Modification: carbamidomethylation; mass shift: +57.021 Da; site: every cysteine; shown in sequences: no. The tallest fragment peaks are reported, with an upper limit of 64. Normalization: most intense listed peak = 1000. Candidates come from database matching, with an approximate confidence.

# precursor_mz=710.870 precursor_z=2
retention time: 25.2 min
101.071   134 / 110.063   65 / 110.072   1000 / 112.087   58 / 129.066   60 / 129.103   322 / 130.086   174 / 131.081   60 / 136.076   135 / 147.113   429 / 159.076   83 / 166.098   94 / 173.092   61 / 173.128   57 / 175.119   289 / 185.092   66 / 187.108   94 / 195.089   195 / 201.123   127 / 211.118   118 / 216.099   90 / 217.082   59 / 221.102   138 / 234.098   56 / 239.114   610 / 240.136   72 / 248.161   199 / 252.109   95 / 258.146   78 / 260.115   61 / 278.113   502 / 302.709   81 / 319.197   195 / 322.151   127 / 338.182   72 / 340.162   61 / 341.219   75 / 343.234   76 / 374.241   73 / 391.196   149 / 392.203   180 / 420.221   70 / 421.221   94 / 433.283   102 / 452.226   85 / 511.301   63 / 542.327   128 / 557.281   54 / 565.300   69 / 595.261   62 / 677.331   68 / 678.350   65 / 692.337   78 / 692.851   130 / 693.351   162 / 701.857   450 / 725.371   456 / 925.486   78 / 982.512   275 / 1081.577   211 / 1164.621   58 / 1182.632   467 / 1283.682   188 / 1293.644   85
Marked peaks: 175.119 -> y1; 420.221 -> y4; 557.281 -> y5; 725.371 -> y7; 925.486 -> y9; 982.512 -> y10; 1081.577 -> y11; 1182.632 -> y12; 1283.682 -> y13; 239.114 -> b2; 340.162 -> b3; 1164.621 -> y12-H2O; 221.102 -> b2-H2O; 322.151 -> b3-H2O; 421.221 -> b4-H2O; 211.118 -> a2; 131.081 -> internal TG-CO; 159.076 -> internal TG; 173.128 -> internal TV-CO; 201.123 -> internal TV; 240.136 -> internal TVG-H2O; 258.146 -> internal TVG; 110.072 -> H immonium; 112.087 -> R-NH3 immonium
Hits:
  HTTVGSIPAHSTGR (99%)
Formula: C59H97N21O20
Calculated mass: 1419.7219 Da
Explained intensity: 47%
Protein match: Major facilitator superfamily (MFS) profile domain-containing protein (mct-6, O17328)
Position in protein: 326-339
Taxon: Caenorhabditis elegans

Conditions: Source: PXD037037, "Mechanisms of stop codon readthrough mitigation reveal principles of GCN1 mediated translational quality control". The study's record names Caenorhabditis elegans and Homo sapiens. Protease for the digest: trypsin. Instrument: Q Exactive HF; fragmentation: HCD.